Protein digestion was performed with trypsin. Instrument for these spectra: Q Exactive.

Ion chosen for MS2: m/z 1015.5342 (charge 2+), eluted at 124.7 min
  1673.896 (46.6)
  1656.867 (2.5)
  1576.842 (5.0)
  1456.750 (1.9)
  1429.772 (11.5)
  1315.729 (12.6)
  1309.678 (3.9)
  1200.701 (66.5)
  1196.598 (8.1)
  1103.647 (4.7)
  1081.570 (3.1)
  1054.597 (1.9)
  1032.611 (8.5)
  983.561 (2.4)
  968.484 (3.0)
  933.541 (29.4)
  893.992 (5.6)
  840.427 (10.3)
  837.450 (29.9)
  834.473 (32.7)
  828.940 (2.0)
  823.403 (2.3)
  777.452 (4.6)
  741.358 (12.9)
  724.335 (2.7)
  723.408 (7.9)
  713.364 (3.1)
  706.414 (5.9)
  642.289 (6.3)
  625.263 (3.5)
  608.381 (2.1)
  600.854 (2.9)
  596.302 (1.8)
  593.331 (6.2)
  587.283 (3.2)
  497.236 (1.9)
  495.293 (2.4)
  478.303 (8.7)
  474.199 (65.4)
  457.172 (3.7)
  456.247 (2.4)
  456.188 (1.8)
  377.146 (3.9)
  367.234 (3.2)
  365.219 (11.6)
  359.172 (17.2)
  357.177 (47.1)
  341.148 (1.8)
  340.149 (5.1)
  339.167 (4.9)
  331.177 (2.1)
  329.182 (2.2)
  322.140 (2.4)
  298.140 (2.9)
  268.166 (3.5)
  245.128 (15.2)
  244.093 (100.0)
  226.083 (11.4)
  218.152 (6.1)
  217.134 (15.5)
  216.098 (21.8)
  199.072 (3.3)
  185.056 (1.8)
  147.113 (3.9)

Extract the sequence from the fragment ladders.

Precursor m/z 1015.5342, charge 2+, neutral mass 2029.054 Da.

y-ion series, C-terminus onward, starting at 19.018 (water plus a proton):
y1 147.113: +128.095 = K
y2 218.152: +71.039 = A
y3 365.219: +147.067 = F
y4 478.303: +113.084 = L/I
y5 593.331: +115.028 = D
y6 706.414: +113.083 = L/I
y7 777.452: +71.038 = A
y8 834.473: +57.021 = G
y9 933.541: +99.068 = V
y10 1032.611: +99.070 = V
y11 1103.647: +71.036 = A
y12 1200.701: +97.054 = P
y13 1315.729: +115.028 = D
y14 1429.772: +114.043 = N
y15 1576.842: +147.070 = F
y16 1673.896: +97.054 = P
Subtracting the last y ion from MH+: 356.17 = a gap (residues unknown)

b series | from N-terminus | start H+ (1.007):
b2 244.093: +243.086 = perhaps D + Q, or E + N, or G + W (order unknown)
b3 357.177: +113.084 = L/I
b ion 1196.598: +839.421 = a gap (residues unknown)

These steps get as far as [gap 243.086]LPFNDPAVVGALDLFAK, leaving the gaps open. L is written for L/I.

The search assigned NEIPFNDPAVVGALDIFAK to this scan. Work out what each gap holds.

243.086 = NE (calculated 243.086)
Its calculated mass is 2029.052 Da, and the precursor gives 2029.054.

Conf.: firm, 99%
Ions assigned: 147.113 is y1+, 218.152 is y2+, 365.219 is y3+, 478.303 is y4+, 593.331 is y5+, 706.414 is y6+, 777.452 is y7+, 834.473 is y8+, 933.541 is y9+, 1032.611 is y10+, 1103.647 is y11+, 1200.701 is y12+, 600.854 is y12++, 1315.729 is y13+, 1429.772 is y14+, 1576.842 is y15+, 1673.896 is y16+, 837.450 is y16++, 893.992 is y17++, 244.093 is b2+, 357.177 is b3+, 1196.598 is b11+, 1656.867 is y16-NH3+, 828.940 is y16-NH3++, 226.083 is b2-H2O+, 339.167 is b3-H2O+, 340.149 is b3-NH3+, 216.098 is a2+, 329.182 is a3+, 217.134 is int. PF-CO, 245.128 is int. PF, 268.166 is int. PAV, 359.172 is int. PFN, 367.234 is int. PAVV, 377.146 is int. FND, 474.199 is int. PFND, 495.293 is int. PAVVGA, 642.289 is int. PFNDPA